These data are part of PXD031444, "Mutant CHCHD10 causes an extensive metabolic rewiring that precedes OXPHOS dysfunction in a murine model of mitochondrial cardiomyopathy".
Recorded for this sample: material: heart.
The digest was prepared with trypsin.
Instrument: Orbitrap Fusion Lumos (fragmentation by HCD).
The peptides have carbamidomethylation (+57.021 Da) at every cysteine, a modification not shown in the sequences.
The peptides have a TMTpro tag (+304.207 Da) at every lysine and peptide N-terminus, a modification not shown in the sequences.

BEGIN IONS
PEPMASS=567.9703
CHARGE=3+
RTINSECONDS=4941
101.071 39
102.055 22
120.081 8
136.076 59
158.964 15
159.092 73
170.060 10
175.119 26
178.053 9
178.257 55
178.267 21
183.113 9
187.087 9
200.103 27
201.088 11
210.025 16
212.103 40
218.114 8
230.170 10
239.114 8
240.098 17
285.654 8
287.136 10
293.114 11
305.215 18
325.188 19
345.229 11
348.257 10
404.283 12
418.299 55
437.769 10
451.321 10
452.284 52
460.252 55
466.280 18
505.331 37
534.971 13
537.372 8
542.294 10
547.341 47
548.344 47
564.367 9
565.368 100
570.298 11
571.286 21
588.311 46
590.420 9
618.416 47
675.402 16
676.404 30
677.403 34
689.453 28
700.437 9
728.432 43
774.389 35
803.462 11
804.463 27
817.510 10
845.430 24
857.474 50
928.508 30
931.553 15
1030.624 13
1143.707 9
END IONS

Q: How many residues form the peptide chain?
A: 11 residues in total.

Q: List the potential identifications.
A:
  FIYEAWQGVER (prob. 99%)

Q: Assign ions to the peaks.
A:
* 101.071 = imm Q
* 102.055 = imm E
* 120.081 = imm F
* 136.076 = imm Y
* 159.092 = imm W
* 175.119 = y1
* 201.088 = EA internal
* 285.654 = y5-H2O++
* 287.136 = y2-NH3
* 293.114 = YE internal
* 305.215 = intact tag
* 452.284 = b1
* 460.252 = y4
* 537.372 = a2
* 565.368 = b2
* 570.298 = y5-H2O
* 571.286 = y5-NH3
* 588.311 = y5
* 700.437 = a3
* 728.432 = b3
* 774.389 = y6
* 845.430 = y7
* 857.474 = b4
* 928.508 = b5